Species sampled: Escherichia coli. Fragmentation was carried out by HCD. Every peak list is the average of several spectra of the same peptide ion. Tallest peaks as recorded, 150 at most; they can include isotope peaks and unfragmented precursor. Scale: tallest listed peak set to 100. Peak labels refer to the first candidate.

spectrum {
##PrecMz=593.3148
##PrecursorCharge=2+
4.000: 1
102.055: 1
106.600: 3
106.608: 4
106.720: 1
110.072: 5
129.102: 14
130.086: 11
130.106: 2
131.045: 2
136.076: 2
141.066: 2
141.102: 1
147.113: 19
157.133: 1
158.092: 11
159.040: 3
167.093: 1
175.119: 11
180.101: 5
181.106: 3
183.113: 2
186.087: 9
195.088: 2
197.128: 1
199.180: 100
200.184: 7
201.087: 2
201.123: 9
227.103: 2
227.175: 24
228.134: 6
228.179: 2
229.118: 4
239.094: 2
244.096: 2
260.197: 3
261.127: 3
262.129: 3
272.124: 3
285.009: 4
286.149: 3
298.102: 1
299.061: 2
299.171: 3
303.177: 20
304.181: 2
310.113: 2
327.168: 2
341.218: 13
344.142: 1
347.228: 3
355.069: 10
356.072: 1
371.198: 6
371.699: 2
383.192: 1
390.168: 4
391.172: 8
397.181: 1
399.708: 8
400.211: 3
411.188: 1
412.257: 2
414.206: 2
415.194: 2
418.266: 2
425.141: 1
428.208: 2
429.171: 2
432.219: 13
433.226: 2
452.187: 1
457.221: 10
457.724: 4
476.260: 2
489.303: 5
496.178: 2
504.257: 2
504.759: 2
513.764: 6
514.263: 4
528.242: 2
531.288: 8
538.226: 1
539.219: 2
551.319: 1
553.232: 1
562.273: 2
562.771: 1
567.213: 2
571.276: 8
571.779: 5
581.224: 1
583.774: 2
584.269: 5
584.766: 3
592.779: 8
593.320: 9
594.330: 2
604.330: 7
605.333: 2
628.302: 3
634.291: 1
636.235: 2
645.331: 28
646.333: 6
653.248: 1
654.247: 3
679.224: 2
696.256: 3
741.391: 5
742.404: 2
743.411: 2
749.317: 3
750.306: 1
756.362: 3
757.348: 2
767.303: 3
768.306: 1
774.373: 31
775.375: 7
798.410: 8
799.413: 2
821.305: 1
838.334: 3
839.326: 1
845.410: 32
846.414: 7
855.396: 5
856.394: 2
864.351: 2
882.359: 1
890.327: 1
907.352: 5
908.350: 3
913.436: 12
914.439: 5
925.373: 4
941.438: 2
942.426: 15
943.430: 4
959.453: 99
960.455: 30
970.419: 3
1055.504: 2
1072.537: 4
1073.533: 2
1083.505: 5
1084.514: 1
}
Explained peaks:
y(1) +R 175.12
y(2) +Q 303.18
y(3) +E 432.22
y(4) +V 531.29
y(5) +N 645.33
y(6) +E 774.37
y(7) +A 845.41
y(8) +N 959.45
y(9) +I 1072.54
b(2) +LI 227.18
b(3) +N 341.22
b(4) +A 412.26
y(1)-17 158.09
y(2)-17 286.15
y(3)-18 414.21
y(3)-17 415.19
y(5)-17 628.30
y(6)-18 756.36
y(6)-17 757.35
y(8)-18 941.44
y(8)-17 942.43
y(9)-17 1055.50
a(2) 199.18
parent^2 593.32
int. NA 186.09
int. AE 201.09
int. VE-28 201.12
int. IN 228.13
int. VE 229.12
int. EN 244.10
int. INA 299.17
int. INAE 428.21
int. NAEN 429.17
E immonium 102.06
a(2) iso1 200.18
b(2) iso1 228.18
y(2) iso1 304.18
y(3) iso1 433.23
y(5) iso1 646.33
y(6) iso1 775.38
y(7) iso1 846.41
y(8)-17 iso1 943.43
y(8) iso1 960.46
y(9) iso1 1073.53
Sequences that fit:
#1 LINAENVEQR (99%)
Formula: C49H84N16O18
Intensity explained: 61%
Bond coverage: 9 of 9
Species: Escherichia coli
Order not fixed by the main ion series: none